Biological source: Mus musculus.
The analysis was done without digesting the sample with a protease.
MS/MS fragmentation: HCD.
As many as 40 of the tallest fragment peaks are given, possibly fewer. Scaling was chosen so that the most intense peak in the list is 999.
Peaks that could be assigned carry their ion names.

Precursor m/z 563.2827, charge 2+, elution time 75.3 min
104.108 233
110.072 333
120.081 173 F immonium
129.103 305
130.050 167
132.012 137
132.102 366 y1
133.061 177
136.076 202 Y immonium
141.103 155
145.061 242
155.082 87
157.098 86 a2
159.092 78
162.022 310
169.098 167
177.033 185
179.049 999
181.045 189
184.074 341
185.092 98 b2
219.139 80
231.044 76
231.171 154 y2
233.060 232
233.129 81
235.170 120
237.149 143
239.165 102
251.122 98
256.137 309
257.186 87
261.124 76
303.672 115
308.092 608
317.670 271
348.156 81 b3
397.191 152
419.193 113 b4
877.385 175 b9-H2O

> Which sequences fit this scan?
SPYAFNGGTVL
Assignment confidence: 99%